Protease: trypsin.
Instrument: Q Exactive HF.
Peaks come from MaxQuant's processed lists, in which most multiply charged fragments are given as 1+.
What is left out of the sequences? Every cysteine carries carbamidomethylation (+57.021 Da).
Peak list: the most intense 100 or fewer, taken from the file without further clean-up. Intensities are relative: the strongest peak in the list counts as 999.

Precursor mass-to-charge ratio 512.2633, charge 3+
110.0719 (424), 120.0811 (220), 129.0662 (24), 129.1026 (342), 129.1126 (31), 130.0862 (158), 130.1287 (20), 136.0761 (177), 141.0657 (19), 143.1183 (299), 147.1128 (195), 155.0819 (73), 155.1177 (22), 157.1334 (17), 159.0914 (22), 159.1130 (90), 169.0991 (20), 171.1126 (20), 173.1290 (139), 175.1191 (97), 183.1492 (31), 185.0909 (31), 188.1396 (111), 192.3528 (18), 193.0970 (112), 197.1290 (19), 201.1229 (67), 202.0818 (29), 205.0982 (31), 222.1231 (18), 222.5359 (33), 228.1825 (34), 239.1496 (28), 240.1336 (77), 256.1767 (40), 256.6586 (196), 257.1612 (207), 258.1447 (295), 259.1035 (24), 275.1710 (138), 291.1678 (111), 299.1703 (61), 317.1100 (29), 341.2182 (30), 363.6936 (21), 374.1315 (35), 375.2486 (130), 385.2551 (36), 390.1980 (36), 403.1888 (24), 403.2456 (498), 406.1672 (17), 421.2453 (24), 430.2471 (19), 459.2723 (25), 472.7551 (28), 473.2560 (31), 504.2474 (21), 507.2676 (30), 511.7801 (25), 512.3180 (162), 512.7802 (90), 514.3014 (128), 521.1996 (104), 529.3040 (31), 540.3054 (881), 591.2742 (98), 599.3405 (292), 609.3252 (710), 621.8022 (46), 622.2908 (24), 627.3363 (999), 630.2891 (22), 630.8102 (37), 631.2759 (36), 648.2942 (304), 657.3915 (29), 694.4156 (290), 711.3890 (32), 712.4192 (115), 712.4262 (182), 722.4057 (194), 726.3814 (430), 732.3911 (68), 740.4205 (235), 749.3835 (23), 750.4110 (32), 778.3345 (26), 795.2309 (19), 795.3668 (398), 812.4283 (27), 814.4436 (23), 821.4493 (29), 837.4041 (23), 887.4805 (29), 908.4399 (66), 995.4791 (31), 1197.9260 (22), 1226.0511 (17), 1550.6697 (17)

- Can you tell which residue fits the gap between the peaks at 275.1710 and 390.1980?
  The spacing comes out at 115.0270. That corresponds to aspartate (D), residue mass 115.0269.

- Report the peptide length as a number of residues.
  13 residues long.

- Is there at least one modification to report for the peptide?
  Negative.

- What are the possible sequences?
  RVFHSLFGSNDQK
Probability: 99%

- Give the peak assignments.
  147.11 [y1 +K] | 275.17 [y2 +Q] | 390.20 [y3 +D] | 591.27 [y5 +SN] | 648.29 [y6 +G] | 795.37 [y7 +F] | 908.44 [y8 +L] | 995.48 [y9 +S] | 256.18 [b2 +RV] | 403.25 [b3 +F] | 540.31 [b4 +H] | 627.34 [b5 +S] | 740.42 [b6 +L] | 887.48 [b7 +F] | 472.76 [b8 2+ +G] | 630.81 [b11 2+ +SND] | 129.10 [y1-H2O] | 130.09 [y1-NH3] | 257.16 [y2-H2O] | 258.14 [y2-NH3] | 630.29 [y6-H2O] | 778.33 [y7-NH3] | 239.15 [b2-NH3] | 120.08 [b2-NH3 2+] | 609.33 [b5-H2O] | 722.41 [b6-H2O] | 507.27 [b9-H2O 2+] | 621.80 [b11-H2O 2+] | 622.29 [b11-NH3 2+] | 129.11 [a1] | 228.18 [a2] | 375.25 [a3] | 599.34 [a5] | 712.43 [a6] | 173.13 [internal SL-CO] | 201.12 [internal SL] | 202.08 [internal SN] | 205.10 [internal FG] | 259.10 [internal GSN] | 317.11 [internal SND] | 374.13 [internal GSND] | 110.07 [imm(H)] | 473.26 [b8 2+ isotope]

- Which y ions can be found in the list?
  y1, y2, y3, y5, y6, y7, y8 and y9.

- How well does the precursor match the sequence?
  Against the calculated m/z of 512.2636, the error is -0.5 ppm.

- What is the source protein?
  Probable enoyl-CoA hydratase, mitochondrial (VDGE_03757, A0A444RKU7), residues 260 to 272 (shared; other genes: 1).